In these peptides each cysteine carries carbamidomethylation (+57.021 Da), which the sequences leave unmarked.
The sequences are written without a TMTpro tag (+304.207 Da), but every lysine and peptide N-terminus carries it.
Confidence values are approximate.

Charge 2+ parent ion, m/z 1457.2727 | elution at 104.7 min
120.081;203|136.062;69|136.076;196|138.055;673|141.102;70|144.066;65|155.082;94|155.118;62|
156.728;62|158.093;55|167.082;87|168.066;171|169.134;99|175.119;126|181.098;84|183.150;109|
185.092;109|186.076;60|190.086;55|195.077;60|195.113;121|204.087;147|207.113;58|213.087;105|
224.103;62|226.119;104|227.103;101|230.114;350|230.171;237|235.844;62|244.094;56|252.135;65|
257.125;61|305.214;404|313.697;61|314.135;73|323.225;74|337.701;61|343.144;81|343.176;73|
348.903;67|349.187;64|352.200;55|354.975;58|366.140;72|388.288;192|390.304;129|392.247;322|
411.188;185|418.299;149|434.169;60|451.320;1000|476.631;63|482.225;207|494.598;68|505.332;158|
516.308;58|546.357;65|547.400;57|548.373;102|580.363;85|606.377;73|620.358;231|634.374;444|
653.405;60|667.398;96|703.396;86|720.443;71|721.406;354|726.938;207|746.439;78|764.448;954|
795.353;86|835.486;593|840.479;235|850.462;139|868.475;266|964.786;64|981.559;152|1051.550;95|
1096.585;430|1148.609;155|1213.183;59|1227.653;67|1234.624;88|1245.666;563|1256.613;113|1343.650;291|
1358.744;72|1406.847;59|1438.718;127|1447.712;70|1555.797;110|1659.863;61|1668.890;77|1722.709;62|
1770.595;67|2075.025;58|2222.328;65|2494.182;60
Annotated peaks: y1 +K 451.320 | y2 +E 580.363 | y3 +S 667.398 | y4 +P 764.448 | y5 +A 835.486 | y8 +PTD 1148.609 | y9 +P 1245.666 | y10 +L 1358.744 | b1 +S 392.247 | b2 +L 505.332 | b3 +E 634.374 | b4 +S 721.406 | b5 +F 868.475 | b6 +L 981.559 | b7 +D 1096.585 | b8 +C 1256.613 | b9 +S 1343.650 | b11 +LV 1555.797 | b12 +L 1668.890 | y4-H2O 746.439 | y9-H2O 1227.653 | b4-H2O 703.396 | b5-H2O 850.462 | b10-H2O 1438.718 | a3 606.377 | a5 840.479 | internal-PS-H2O 167.082 | internal-PS 185.092 | internal-PP 195.113 | internal-PTD 314.135 | internal-PPTD 411.188 | internal-PPTDA 482.225 | immonium F 120.081 | cleaved tag 305.214
Call: SLESFLDCSLVLPPTDAPSEK, 99%
Modifications: only the fixed ones
Monoisotopic mass: 2912.5338 Da
Precursor mass error: -1.0 ppm
Backbone bonds with an ion: 17 of 20
Source protein: Band 3 anion transport protein (Slc4a1, P04919)
Position in protein: 323-343

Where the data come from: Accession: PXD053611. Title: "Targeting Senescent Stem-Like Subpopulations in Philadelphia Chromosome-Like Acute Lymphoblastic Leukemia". Source species: Mus musculus. Recorded for this sample: run type: fraction series; material: leukemia cells from xenograft; health: CRLF2-rearranged Ph-like B-cell acute lymphoblastic leukemia; treatment: ruxolitinib in vivo; extract: TiO2 phosphopeptide enrichment; mixed channels: ruxolitinib 0, 3, 7, 28, 56 days in two xenograft models; fraction: 12. The protein sample was treated with trypsin for digestion. Instrument used: Q Exactive HF. Fragmentation used: HCD.